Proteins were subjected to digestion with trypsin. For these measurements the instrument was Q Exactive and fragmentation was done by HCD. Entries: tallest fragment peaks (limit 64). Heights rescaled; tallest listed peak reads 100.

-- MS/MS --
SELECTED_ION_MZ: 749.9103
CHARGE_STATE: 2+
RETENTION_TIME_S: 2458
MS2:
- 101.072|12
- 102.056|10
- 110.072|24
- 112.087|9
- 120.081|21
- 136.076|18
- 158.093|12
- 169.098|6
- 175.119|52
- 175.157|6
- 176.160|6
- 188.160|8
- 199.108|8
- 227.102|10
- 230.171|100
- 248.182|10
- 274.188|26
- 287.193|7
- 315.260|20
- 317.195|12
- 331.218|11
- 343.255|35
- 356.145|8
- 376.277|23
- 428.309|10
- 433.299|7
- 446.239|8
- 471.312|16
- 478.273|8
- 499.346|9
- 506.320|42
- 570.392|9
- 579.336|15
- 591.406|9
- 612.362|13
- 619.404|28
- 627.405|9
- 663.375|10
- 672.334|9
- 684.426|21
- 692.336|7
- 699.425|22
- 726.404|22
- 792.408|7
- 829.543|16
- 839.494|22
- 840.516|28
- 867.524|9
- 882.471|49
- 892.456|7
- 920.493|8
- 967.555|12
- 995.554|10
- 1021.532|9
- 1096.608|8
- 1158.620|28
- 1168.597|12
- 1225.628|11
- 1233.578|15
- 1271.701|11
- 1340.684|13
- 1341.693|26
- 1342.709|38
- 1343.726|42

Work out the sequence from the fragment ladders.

With m/z 749.9103 and charge 2+, the precursor has a neutral mass of 1497.806 Da.

The y series is read from the C-terminus and starts from water plus a proton (19.018):
y1 175.119: +156.101 = R
y2 274.188: +99.069 = V
y? 920.493: +646.305 = an unread stretch
y? 1021.532: +101.039 = T
y? 1168.597: +147.065 = F
Final y -> MH+: 330.22 = T with the terminal +229.16

b series read N-terminus first; origin at a proton (1.007):
b1 331.218: +330.211 = T with the terminal +229.16
b3 579.336: +248.118 = tentatively F + T, order unknown
b4 726.404: +147.068 = F
b5 839.494: +113.090 = L/I
b6 967.555: +128.061 = Q
b7 1096.608: +129.053 = E
The whole peptide (MH+ - H2O) lies 384.19 above the last b ion, matching an unread stretch

b 1096.608 plus y 274.188 differs from the neutral mass plus two protons by 129.02 = E

(tmt)-TFTFLQEEVR, calculated mass 1497.803 Da, is the peptide that was matched. The mass differences alone cannot distinguish L from I.

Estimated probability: 99%
Interpreted peaks:
y1 +R 175.119
y2 +V 274.188
y7 920.493
y8 +T 1021.532
y9 +F 1168.597
b1 +(tmt)-T 331.218
b3 +FT 579.336
b4 +F 726.404
b5 +L 839.494
b6 +Q 967.555
b7 +E 1096.608
b8 +E 1225.628
y1-NH3 158.093
imm. Q 101.072
imm. E 102.056
imm. R-NH3 112.087
imm. F 120.081
whole tag 230.171